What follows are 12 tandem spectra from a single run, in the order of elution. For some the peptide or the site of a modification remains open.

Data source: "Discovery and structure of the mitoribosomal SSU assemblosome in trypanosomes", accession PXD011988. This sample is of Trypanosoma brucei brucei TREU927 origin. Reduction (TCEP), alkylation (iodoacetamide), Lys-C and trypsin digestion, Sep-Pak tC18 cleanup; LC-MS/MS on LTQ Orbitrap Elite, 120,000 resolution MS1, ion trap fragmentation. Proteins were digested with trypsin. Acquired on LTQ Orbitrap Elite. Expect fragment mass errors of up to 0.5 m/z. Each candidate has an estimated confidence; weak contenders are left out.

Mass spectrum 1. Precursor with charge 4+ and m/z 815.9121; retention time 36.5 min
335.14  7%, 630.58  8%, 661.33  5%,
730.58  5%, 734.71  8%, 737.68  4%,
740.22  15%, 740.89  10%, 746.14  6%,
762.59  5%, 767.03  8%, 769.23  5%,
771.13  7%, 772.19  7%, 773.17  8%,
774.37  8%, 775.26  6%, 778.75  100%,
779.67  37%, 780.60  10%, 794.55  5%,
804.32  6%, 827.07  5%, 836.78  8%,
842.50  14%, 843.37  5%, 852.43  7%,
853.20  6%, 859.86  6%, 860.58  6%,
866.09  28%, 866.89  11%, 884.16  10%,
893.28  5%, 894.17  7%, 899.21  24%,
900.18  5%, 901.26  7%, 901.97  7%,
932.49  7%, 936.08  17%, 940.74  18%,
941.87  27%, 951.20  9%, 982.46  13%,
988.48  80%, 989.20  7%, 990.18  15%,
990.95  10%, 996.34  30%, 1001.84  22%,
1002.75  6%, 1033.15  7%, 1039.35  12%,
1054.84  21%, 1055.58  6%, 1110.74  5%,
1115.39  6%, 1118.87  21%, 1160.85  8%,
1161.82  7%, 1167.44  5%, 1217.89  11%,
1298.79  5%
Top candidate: LGKPAVVDHDNITVEDPN(deam)RVGLNAATLDC(cam)R
Conf.: 0.50
Alternative assignments: LGKPAVVDHDNITVEDPNRVGLN(deam)AATLDC(cam)R [0.40]
Positional isomers that this scan does not fully resolve.
Taxon: Trypanosoma brucei
Annotation (best match):
ion	m/z
y2	335.14
b12^2	630.58
b16^2	852.43
y23^3	866.09
y24^3	899.21
y17^2	951.20
y27^3	988.48
y18^2	1001.84
y20^2	1115.39
y23^2	1298.79

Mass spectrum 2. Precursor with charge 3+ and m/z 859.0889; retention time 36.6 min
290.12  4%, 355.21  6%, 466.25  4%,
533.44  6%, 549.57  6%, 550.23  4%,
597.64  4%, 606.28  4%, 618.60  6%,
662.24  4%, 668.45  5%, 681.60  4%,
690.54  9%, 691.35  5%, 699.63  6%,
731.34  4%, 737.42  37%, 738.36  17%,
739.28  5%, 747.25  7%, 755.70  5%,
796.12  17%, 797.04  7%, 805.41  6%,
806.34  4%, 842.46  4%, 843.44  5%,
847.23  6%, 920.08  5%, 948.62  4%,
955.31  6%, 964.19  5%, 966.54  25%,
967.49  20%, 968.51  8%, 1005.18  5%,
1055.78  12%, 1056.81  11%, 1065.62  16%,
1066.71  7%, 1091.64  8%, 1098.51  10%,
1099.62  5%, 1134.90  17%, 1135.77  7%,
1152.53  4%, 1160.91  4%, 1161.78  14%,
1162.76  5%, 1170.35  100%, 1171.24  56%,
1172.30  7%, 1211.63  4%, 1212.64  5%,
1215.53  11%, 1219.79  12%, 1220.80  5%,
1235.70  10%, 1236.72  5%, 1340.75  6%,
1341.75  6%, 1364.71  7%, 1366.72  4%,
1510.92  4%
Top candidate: HVASATTGGGQMLEGLVNDGPEVAHK
Conf.: 0.99
Alternative assignments: none
Precursor error: -1.9 ppm
Intensity explained: 57%
Taxon: Trypanosoma brucei
Annotation:
ion	m/z
b3-H2O	290.12
y3	355.21
b5	466.25
y10^2	533.44
b13^2	606.28
b7	668.45
b15-H2O^2	690.54
y7	737.42
y7 M+1	738.36
y15-H2O^2	796.12
b19^2	920.08
y9	966.54
y20^2	1005.18
y21^2	1055.78
y10	1065.62
y10 M+1	1066.71
b12	1098.51
b12 M+1	1099.62
y23^2	1134.90
y24^2	1170.35
b13	1211.63
b25^2	1215.53
y25^2	1219.79
y12	1235.70
y12 M+1	1236.72
b14	1340.75
y13	1364.71

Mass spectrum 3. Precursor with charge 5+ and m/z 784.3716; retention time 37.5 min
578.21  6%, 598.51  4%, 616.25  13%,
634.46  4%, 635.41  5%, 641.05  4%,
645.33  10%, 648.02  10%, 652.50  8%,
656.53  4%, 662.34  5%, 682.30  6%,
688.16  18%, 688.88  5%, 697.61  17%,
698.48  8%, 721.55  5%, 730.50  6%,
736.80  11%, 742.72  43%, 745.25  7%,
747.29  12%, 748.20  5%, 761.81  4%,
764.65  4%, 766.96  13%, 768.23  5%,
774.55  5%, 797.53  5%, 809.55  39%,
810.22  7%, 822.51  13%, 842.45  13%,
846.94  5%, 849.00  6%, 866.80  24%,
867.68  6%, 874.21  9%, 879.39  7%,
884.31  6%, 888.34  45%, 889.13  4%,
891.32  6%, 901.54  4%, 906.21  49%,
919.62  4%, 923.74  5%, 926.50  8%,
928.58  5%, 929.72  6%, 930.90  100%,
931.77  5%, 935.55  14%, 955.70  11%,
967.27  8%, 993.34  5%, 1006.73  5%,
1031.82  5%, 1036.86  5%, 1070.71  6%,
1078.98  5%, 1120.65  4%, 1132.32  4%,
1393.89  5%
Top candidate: not identified

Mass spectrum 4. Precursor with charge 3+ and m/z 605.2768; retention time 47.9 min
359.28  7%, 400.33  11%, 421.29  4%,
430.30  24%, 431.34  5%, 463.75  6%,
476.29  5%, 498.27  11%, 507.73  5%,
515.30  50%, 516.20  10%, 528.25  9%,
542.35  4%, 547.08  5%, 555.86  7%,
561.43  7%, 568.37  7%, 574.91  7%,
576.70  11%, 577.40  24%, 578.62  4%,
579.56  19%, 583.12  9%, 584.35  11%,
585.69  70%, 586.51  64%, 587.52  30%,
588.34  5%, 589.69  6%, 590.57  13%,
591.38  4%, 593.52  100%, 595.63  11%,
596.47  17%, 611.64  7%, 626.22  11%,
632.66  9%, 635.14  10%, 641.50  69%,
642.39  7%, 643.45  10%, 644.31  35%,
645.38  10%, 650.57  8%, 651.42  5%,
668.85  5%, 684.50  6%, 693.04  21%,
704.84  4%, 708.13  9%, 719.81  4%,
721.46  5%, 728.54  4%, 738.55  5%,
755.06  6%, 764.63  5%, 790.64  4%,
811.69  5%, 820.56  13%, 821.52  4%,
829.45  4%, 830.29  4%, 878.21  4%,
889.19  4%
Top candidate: RGGEDEPFPVFDAALR with a calcium ion in place of two protons (+37.947 Da) (unlocalised)
Conf.: 0.90
Alternative assignments: none
Taxon: Trypanosoma brucei
Annotation:
ion	m/z
y3	359.28
b4	400.33
y4	430.30
y4 M+1	431.34
y8^2	463.75
b5-NH3	498.27
b5	515.30
b5 M+1	516.20
y9-H2O^2	528.25
y10^2	585.69
b6-H2O	626.22
y11-H2O^2	641.50
b6	644.31
b6 M+1	645.38
b12^2	693.04
y12^2	708.13
b15^2 or y15-H2O^2	820.56

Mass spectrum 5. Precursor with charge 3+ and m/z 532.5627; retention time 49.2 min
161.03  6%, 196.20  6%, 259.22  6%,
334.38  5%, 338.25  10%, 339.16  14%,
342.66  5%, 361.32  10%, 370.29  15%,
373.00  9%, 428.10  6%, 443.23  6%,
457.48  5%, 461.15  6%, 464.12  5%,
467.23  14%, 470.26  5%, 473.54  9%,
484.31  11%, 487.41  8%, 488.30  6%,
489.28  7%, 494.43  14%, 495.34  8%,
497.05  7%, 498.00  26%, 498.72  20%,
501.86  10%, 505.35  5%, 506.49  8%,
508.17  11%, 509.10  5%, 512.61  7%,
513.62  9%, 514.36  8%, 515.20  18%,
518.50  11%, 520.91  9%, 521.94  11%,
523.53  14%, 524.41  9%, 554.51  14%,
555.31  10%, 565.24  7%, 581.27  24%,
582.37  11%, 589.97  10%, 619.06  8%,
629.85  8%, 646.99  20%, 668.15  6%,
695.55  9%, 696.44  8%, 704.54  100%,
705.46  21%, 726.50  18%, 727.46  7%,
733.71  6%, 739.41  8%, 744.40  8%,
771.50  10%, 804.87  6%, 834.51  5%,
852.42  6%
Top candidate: GMDNAIDLYNEYR and a sodium ion in place of a proton (+21.982 Da), position not fixed by the fragments
Conf.: 0.90
Alternative assignments: none
Taxon: Trypanosoma brucei
Annotation:
ion	m/z
a2	161.03
y2	338.25
b7-H2O^2	361.32
b7^2	370.29
y3	467.23
b5	489.28
y7^2	498.00
b9^2	508.17
y8^2	554.51
b10^2	565.24
y4	581.27
y4 M+1	582.37
y9^2	589.97
b11^2	629.85
y10^2	646.99
y11^2	704.54
b7	739.41
y5	744.40
b8	852.42

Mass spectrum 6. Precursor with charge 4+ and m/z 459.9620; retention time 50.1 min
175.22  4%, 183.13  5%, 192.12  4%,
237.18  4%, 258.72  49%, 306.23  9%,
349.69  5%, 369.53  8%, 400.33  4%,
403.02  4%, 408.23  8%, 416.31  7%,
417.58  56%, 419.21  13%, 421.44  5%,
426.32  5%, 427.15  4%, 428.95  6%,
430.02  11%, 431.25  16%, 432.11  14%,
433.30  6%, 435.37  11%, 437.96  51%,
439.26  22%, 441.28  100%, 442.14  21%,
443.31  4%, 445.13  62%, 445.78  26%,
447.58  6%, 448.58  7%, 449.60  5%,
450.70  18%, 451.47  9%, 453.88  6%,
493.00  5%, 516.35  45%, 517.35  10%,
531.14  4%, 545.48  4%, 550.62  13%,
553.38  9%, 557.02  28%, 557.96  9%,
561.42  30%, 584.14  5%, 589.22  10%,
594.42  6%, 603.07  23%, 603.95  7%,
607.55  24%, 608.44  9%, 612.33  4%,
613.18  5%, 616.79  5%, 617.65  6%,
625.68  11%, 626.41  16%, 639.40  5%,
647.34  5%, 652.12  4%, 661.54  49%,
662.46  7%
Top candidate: DGTLPTDFVHEAPLMR with a calcium ion in place of two protons (+37.947 Da); the site is not settled
Conf.: 0.90
Alternative assignments: none
Taxon: Trypanosoma brucei
Annotation:
ion	m/z
y1	175.22
y4^2	258.72
y2	306.23
y3	419.21
y4	516.35
y4 M+1	517.35
y9^2	550.62
b10^2	561.42
b11^2	625.68
b12^2	661.54

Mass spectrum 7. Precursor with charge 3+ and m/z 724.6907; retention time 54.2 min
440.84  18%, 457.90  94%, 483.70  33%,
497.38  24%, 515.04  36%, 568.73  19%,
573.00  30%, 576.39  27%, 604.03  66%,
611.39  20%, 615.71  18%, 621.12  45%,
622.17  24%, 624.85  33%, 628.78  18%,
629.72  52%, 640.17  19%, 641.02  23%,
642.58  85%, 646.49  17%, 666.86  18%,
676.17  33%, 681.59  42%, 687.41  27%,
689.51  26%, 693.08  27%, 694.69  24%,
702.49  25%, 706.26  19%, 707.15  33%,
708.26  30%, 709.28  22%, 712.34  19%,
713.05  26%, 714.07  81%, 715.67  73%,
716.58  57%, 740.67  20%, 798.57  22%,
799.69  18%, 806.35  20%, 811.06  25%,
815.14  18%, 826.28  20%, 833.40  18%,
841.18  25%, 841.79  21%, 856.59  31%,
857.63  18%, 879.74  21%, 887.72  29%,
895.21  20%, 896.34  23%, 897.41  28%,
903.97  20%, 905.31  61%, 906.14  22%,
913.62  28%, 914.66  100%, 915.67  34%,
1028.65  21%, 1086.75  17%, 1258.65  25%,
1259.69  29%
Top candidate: WN(deam)HWDQYLNPQITQSIK
Conf.: 0.45
Alternative assignments: WNHWDQ(deam)YLNPQITQSIK [0.05]
Positional isomers that this scan does not fully resolve.
Annotation (best match):
ion	m/z
y8^2	457.90
y9^2	515.04
b8^2	573.00
y5	576.39
b9^2	629.72
y6	689.51
b14^2	913.62
y8	914.66
y8 M+1	915.67
y9	1028.65
b9	1258.65

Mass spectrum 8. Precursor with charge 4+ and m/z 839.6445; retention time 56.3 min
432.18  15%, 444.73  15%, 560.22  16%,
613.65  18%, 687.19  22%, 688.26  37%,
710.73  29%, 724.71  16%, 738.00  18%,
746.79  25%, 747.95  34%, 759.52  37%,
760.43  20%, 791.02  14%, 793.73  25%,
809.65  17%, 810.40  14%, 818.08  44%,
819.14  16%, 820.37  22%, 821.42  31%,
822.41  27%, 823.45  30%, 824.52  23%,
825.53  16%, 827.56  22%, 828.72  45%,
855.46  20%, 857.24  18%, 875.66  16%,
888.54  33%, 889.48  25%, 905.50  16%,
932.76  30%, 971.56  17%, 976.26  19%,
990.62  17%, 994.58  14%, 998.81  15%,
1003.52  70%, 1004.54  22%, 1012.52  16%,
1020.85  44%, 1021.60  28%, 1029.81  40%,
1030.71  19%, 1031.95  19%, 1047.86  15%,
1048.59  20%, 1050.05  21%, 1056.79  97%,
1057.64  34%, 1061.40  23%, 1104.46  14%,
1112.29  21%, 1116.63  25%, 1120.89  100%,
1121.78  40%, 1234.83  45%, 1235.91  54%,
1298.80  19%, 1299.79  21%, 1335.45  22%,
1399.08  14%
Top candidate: WWHTQYPWLPNVPPEAAQIDEAQKQER + a calcium ion in place of two protons (+37.947 Da) (site open)
Conf.: 0.90
Alternative assignments: none
Taxon: Trypanosoma brucei
Annotation:
ion	m/z
y3	432.18
y4	560.22
y5	688.26
y19^3	724.71
y6	759.52
y6 M+1	760.43
y7	888.54
y8	1003.52
y8 M+1	1004.54
y18^2	1029.81
b17^2	1056.79
y9	1116.63
b18^2	1120.89
b20^2	1234.83

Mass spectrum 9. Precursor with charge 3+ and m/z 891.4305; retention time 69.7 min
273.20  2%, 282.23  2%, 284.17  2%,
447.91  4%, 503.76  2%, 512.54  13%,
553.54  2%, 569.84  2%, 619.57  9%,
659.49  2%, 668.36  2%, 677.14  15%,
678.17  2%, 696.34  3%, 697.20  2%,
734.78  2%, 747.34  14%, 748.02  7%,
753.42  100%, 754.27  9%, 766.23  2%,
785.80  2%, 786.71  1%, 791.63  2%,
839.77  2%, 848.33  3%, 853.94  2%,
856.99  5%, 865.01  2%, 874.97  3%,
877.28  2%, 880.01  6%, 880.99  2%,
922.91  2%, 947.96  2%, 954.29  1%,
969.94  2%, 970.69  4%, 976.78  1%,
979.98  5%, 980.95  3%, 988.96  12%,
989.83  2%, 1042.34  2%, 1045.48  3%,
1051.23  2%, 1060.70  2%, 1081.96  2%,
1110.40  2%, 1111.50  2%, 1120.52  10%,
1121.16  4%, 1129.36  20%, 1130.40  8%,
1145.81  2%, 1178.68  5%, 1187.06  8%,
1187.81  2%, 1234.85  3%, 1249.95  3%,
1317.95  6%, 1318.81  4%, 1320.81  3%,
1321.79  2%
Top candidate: NWDPAIPLFLDDVDEQGRPAPLR, carrying a calcium ion in place of two protons (+37.947 Da) at an undetermined site
Conf.: 0.90
Alternative assignments: none
Taxon: Trypanosoma brucei
Annotation:
ion	m/z
y8^2	447.91
y9^2	512.54
y11^2	619.57
y12^2	677.14
y13^2	753.42
y21^3	791.63
y17^2	988.96
y20^2	1129.36
y21^2	1187.06

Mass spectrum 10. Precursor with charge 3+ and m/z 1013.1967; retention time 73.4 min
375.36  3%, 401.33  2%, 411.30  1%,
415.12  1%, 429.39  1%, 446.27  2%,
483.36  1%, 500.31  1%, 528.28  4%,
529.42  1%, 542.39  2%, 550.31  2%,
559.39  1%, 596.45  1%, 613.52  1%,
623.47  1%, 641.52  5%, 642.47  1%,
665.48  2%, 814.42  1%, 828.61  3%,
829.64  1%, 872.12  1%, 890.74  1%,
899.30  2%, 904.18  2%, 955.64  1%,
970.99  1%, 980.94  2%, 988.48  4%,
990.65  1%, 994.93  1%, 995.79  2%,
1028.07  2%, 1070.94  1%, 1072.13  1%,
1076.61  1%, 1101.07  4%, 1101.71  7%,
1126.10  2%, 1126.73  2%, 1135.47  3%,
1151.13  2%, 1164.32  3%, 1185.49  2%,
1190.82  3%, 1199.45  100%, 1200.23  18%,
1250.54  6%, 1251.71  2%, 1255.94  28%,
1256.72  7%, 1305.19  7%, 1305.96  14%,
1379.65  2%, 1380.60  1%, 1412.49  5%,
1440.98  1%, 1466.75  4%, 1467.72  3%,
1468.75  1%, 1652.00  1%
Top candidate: ITDVVLPVPYGSVAAN(deam)NC(cam)LFPHLSPLDK
Conf.: 0.55
Alternative assignments: ITDVVLPVPYGSVAANN(deam)C(cam)LFPHLSPLDK [0.25]
Positional isomers that this scan does not fully resolve.
Annotation (best match):
ion	m/z
y3	375.36
b5	528.28
b5 M+1	529.42
b6	641.52
b6 M+1	642.47
y20^2	1101.07
y22^2	1199.45
y23^2	1255.94
y24^2	1305.19
y26^2	1412.49

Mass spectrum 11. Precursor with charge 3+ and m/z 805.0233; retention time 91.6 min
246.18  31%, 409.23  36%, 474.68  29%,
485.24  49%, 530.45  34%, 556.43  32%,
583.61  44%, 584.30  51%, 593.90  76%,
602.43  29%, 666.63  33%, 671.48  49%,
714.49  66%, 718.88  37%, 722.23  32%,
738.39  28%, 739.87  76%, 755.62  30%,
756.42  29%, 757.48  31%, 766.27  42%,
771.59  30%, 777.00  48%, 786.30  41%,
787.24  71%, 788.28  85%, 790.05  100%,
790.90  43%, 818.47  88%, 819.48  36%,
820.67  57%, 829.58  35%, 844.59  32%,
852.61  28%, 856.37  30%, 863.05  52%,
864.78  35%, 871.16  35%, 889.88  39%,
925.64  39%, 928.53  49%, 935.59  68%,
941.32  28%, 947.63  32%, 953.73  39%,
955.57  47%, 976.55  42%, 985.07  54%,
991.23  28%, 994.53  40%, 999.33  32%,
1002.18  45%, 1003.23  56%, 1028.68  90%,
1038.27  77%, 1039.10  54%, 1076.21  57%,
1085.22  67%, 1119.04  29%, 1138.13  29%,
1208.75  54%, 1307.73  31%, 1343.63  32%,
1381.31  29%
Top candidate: VGEEWLDFMTQEEFDAFYR as its M+1 isotope
Conf.: 0.99
Alternative assignments: none
Intensity explained: 22%
Taxon: Trypanosoma brucei
Annotation:
ion	m/z
y7^2	474.68
y3	485.24
y4	556.43
y5	671.48
b6	714.49
y11^2	718.88
y6	818.47
y6 M+1	819.48
b7	829.58
y7	947.63
b8	976.55
b17^2	1038.27
b10	1208.75

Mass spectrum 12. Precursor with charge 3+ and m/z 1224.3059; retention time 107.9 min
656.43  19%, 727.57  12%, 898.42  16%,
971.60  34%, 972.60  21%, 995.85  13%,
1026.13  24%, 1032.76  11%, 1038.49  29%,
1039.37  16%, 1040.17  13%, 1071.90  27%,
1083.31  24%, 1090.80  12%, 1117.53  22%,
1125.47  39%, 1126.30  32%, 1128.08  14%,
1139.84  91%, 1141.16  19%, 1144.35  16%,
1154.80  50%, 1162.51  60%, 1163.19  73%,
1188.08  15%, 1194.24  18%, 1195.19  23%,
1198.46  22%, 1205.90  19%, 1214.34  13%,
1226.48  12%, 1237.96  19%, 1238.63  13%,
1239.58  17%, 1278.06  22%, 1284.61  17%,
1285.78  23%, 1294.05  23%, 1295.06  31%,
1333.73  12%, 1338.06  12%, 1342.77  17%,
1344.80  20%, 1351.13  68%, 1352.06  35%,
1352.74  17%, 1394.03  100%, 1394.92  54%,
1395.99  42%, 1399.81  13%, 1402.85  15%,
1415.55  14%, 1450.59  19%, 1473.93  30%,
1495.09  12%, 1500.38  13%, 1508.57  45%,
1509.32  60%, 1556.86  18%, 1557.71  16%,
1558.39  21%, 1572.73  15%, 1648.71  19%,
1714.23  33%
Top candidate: ADGSEVPWFQEPPPQLFSGGIPVILPFAPSIIVK with a potassium ion in place of a proton (+37.956 Da); the site is not settled
Conf.: 0.40
Alternative assignments: none
Annotation:
ion	m/z
y6 or b7	656.43
y7	727.57
y9	971.60
y9 M+1	972.60
b18^2	1026.13
b20^2	1083.31
b10	1117.53
b21^2	1139.84
b22^2	1188.08
y23^2	1194.24
b23^2	1237.96
y24^2	1278.06
b11	1284.61
b24^2	1294.05
b25^2	1351.13
y13	1394.03
y13 M+1	1394.92
y26^2	1415.55
a13	1450.59
y27^2 or b28^2	1508.57
y28^2 or b29^2	1556.86
y31^2	1714.23